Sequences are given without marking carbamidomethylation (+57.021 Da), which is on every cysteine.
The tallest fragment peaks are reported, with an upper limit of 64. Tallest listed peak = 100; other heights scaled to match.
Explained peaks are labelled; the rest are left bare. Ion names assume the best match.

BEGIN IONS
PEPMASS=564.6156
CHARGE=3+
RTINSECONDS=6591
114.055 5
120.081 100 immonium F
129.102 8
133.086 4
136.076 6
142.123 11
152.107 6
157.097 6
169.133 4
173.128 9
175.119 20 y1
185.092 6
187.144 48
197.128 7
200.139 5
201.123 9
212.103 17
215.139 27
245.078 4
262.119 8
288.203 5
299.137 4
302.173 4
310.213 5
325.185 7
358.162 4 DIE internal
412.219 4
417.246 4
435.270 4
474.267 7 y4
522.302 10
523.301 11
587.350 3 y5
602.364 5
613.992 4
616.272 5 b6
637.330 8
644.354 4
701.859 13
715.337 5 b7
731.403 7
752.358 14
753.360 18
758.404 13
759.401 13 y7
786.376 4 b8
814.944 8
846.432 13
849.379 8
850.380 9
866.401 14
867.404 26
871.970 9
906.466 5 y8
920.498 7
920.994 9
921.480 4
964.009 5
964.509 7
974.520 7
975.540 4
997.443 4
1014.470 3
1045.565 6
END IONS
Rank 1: APGFDQVAFGDIEAVR
Match confidence: 90%
PTMs: none; Calculated monoisotopic mass: 1690.8315 Da; Precursor error: -3.8 ppm; Matched intensity: 26%; Cleavages seen: 7 of 15; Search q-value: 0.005; Neutral mass: 1690.825 Da; Residues whose order the peaks leave open: A1-Q6, G10-D11, E13-V15
Looks chimeric with: LTISPNLLDELAKDEGKLER (4+, m/z 564.31): 215.139 is b2; 417.246 is y3; 602.364 is y5; 731.403 is y6; 846.432 is y7; 974.520 is y8; 1045.565 is y9

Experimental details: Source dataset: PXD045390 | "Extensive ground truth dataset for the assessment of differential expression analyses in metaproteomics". Proteolytic enzyme: trypsin. Fragmentation was carried out by HCD, with Orbitrap Exploris 480 as the instrument.